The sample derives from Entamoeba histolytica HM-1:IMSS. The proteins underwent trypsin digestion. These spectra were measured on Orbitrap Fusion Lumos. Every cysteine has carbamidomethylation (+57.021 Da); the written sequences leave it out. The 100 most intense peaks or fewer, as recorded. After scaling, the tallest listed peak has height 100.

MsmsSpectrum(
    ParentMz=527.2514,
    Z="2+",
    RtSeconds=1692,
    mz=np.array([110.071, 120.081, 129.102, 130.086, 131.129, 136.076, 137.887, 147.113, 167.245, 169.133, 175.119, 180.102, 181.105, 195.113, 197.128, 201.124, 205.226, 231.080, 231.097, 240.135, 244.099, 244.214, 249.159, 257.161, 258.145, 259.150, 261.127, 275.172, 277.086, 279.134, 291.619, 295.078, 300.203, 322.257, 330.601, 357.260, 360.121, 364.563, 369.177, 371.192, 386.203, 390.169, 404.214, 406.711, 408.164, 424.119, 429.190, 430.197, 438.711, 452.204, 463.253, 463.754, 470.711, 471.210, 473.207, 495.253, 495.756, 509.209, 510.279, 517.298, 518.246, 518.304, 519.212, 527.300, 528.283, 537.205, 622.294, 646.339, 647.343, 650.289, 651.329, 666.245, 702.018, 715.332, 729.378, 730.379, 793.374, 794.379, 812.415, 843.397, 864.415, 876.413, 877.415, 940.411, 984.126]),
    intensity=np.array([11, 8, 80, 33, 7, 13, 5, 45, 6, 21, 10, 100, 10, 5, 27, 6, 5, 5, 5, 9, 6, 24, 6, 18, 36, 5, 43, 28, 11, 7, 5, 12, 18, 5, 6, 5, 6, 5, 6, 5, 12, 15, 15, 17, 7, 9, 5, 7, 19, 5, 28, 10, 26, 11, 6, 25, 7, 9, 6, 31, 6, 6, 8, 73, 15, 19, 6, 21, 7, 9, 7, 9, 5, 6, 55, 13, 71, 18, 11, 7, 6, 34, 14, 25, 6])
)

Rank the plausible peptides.
LM[+15.9949]M[+15.9949]ELEQK (almost certain)

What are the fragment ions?
147.113 is y1 | 275.172 is y2 | 404.214 is y3 | 517.298 is y4 | 646.339 is y5 | 793.374 is y6 | 940.411 is y7 | 470.711 is y7(2+) | 261.127 is b2 | 408.164 is b3 | 537.205 is b4 | 650.289 is b5 | 129.102 is y1-H2O | 130.086 is y1-NH3 | 257.161 is y2-H2O | 258.145 is y2-NH3 | 386.203 is y3-H2O | 729.378 is y6-CH4SO | 876.413 is y7-CH4SO | 438.711 is y7-CH4SO(2+) | 197.128 is b2-CH4SO | 473.207 is b4-CH4SO | 715.332 is b6-CH4SO | 843.397 is b7-CH4SO | 509.209 is a4 | 622.294 is a5 | 495.253 is p-CH4SO(2+) | 518.246 is p-H2O(2+) | 371.192 is int(LEQ) | 390.169 is int(M[+15.9949]EL) | 424.119 is int(M[+15.9949]M[+15.9949]E) | 519.212 is int(M[+15.9949]ELE) | 259.150 is y2-NH3 M+1 | 471.210 is y7(2+) M+1 | 495.756 is p-CH4SO(2+) M+1 | 518.304 is y4 M+1 | 647.343 is y5 M+1 | 730.379 is y6-CH4SO M+1 | 794.379 is y6 M+1 | 877.415 is y7-CH4SO M+1

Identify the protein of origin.
LIM zinc finger domain containing protein (EHI_158150, C4M2D4), residues 30 to 37.